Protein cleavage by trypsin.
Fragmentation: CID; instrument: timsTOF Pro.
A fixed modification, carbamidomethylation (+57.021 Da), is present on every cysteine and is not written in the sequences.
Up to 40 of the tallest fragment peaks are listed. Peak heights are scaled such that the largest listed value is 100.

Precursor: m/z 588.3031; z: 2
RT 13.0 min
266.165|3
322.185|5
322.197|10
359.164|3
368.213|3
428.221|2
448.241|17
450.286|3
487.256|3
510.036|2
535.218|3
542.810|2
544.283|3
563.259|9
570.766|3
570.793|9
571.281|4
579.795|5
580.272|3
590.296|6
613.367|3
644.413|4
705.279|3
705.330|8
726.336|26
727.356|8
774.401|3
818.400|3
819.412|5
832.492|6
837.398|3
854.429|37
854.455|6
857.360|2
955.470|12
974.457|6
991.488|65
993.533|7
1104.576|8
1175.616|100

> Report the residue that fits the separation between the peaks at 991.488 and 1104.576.
The difference is 113.088, which corresponds to leucine or isoleucine (L/I), residue mass 113.084.

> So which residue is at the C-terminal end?
Arginine, R.

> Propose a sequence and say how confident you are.
1) ALHKYDCLR (0.99)

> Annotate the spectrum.
266.165 [int HK], 322.185 [b3], 448.241 [y3], 450.286 [b4], 544.283 [y8-NH3++], 563.259 [y4], 579.795 [parent-NH3++], 726.336 [y5], 837.398 [y6-NH3], 854.429 [y6], 974.457 [y7-NH3], 991.488 [y7], 1104.576 [y8], 1175.616 [parent]

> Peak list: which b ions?
b3 and b4.

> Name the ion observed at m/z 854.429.
Peak at m/z 854.429, assigned y6: the last 6 residues (KYDCLR), charge 1+.

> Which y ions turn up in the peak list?
y3, y4, y5, y6, y7 and y8.